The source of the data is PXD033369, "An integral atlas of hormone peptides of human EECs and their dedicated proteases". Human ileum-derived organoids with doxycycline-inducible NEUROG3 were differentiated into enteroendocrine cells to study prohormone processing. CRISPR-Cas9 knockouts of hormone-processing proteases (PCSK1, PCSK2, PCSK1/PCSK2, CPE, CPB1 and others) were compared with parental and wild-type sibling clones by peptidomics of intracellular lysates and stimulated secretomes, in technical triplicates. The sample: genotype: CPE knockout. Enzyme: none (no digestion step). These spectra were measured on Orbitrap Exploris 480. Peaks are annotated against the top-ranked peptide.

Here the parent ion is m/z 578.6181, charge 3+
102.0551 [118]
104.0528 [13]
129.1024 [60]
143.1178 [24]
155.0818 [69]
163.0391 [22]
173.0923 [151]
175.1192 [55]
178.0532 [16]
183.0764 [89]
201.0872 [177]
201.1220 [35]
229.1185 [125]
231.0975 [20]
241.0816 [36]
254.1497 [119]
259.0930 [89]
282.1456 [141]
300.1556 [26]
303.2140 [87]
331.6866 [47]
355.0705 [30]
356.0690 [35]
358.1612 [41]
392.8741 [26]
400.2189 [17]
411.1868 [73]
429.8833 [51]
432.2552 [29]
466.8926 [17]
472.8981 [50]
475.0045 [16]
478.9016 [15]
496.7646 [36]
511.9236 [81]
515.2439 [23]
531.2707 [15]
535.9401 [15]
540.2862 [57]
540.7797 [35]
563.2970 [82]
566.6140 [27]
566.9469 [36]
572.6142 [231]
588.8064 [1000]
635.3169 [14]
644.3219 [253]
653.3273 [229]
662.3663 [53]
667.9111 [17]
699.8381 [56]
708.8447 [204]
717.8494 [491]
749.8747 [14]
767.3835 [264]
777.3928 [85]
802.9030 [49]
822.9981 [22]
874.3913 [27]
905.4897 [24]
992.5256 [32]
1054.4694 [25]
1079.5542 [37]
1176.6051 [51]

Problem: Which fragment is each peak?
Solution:
  588.81 y10++
  717.85 y12++
  767.38 y13++
  644.32 y11-H2O++
  572.61 p-H2O+++
  653.33 y11++
  708.84 y12-H2O++
  201.09 b2
  173.09 a2
  282.15 b3-H2O
  229.12 int VE
  102.06 a1
  259.09 int EE
  183.08 b2-H2O
  303.21 y2
  777.39 y6
  563.30 y4
  511.92 y13+++
  411.19 b4-H2O
  175.12 y1
  662.37 y5
  1176.61 y10
  802.90 y14++
  331.69 y5++
  358.16 int VEE
  1079.55 y9
  241.08 int EE-H2O
  496.76 y8++
  201.12 int VE-CO
  992.53 y8
  432.26 y3
  300.16 b3
  1054.47 b10-H2O
  905.49 y7
  515.24 int PSSKD
  231.10 int EE-CO
  400.22 int PSSK
  531.27 y9-H2O++
  478.90 y12+++
  104.05 Imm-M

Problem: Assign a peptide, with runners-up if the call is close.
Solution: {"EAVEEPSSKDVMEKR": "very high"}